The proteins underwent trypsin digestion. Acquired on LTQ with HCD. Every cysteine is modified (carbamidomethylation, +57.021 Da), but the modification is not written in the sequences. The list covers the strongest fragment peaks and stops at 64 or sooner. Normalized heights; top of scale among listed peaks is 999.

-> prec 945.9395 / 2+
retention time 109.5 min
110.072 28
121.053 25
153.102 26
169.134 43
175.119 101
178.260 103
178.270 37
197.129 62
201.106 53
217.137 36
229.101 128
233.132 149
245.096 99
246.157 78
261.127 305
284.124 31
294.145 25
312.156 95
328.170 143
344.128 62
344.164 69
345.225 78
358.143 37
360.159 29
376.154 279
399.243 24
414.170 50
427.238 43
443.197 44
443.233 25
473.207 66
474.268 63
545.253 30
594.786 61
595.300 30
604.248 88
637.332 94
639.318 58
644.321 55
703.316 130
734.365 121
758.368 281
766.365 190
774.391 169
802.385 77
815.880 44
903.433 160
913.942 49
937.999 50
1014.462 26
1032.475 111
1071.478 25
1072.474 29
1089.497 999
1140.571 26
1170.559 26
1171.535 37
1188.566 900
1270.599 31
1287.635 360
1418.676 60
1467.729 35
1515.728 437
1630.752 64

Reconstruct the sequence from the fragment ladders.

The precursor is at m/z 945.9395, its charge is 2+, and its neutral mass is 1889.864 Da.

y ladder as read from the C-terminus, with water plus a proton (19.018) as the base:
y1 175.119: +156.101 = R
y2 246.157: +71.038 = A
y3 345.225: +99.068 = V
y4 474.268: +129.043 = E
y5 637.332: +163.064 = Y
y6 774.391: +137.059 = H
y7 903.433: +129.042 = E
y8 1032.475: +129.042 = E
y9 1089.497: +57.022 = G
y10 1188.566: +99.069 = V
y11 1287.635: +99.069 = V
y12 1418.676: +131.041 = M
y13 1515.728: +97.052 = P
y14 1630.752: +115.024 = D
Whole peptide (MH+) minus the last y ion: 260.12 = a gap consistent with L/I + M(+15.99), or P + Y

b ladder as read from the N-terminus, with a proton (1.007) as the base:
b2 261.127: +260.120 = a gap consistent with L/I + M(+15.99), or P + Y
b3 376.154: +115.027 = D
b4 473.207: +97.053 = P
b5 604.248: +131.041 = M
b6 703.316: +99.068 = V
b7 802.385: +99.069 = V

So far the sequence reads [gap 260.120]DPMVVGEEHYEVAR, with masses in place of the unread parts.

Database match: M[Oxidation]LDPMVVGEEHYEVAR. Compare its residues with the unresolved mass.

M[Oxidation]L weighs 260.119, for the gap of 260.120.
Calculated mass 1889.865 Da; observed 1889.864 Da.

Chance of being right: 99%
Identified fragments:
y(1)	175.119
y(2)	246.157
y(3)	345.225
y(4)	474.268
y(5)	637.332
y(6)	774.391
y(7)	903.433
y(8)	1032.475
y(9)	1089.497
y(9)++	545.253
y(10)	1188.566
y(10)++	594.786
y(11)	1287.635
y(11)++	644.321
y(12)	1418.676
y(13)	1515.728
y(13)++	758.368
y(14)	1630.752
y(14)++	815.880
b(2)	261.127
b(3)	376.154
b(4)	473.207
b(5)	604.248
b(6)	703.316
b(7)	802.385
y(8)-H2O	1014.462
y(9)-H2O	1071.478
y(9)-NH3	1072.474
y(10)-H2O	1170.559
y(10)-NH3	1171.535
y(11)-NH3	1270.599
b(2)-CH4SO	197.129
b(3)-CH4SO	312.156
b(3)-H2O	358.143
b(6)-CH4SO	639.318
a(2)	233.132
prec-CH4SO++	913.942
int. PM-CO	201.106
int. PM	229.101
int. PMV	328.170
int. DPM	344.128
int. PMVV	427.238
int. DPMV	443.197
imm H	110.072